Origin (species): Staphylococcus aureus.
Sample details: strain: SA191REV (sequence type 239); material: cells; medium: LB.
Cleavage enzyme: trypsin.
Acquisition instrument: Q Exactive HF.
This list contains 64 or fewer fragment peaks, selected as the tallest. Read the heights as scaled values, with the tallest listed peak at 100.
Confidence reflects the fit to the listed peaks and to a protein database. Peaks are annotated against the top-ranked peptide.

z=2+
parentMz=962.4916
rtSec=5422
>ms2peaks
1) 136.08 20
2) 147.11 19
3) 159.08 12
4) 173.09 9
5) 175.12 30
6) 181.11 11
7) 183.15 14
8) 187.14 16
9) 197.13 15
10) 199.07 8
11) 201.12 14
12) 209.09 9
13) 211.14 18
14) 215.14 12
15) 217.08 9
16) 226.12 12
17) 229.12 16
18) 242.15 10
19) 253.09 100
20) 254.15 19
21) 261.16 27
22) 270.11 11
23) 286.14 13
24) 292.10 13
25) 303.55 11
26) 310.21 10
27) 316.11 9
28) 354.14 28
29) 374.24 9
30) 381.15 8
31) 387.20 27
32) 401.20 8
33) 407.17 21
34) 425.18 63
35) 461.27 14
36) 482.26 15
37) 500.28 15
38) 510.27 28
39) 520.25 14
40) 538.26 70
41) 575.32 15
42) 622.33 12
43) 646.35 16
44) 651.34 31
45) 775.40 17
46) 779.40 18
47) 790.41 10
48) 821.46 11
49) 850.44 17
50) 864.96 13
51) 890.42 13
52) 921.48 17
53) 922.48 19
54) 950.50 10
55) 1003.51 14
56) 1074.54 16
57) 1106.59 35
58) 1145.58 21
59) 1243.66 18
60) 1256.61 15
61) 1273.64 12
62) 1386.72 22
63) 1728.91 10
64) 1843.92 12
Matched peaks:
147.11 → y1 +K
261.16 → y2 +N
374.24 → y3 +L
461.27 → y4 +S
575.32 → y5 +N
646.35 → y6 +A
775.40 → y7 +E
890.42 → y8 +D
1003.51 → y9 +L
1074.54 → y10 +A
1145.58 → y11 +A
1273.64 → y12 +Q
1386.72 → y13 +I
253.09 → b2 +HD
354.14 → b3 +T
425.18 → b4 +A
538.26 → b5 +I
651.34 → b6 +I
779.40 → b7 +Q
850.44 → b8 +A
921.48 → b9 +A
1256.61 → y12-NH3
407.17 → b4-H2O
520.25 → b5-H2O
510.27 → a5
173.09 → internal TA
199.07 → internal DT-H2O
201.12 → internal SL
217.08 → internal DT
229.12 → internal LD
242.15 → internal IQ
316.11 → internal DEA
401.20 → internal DTAI
922.48 → b9 M+1
Ranked matches:
1. HDTAIIQAALDEANSLNK	very high, 99%
PTMs: none
Error: -0.6 ppm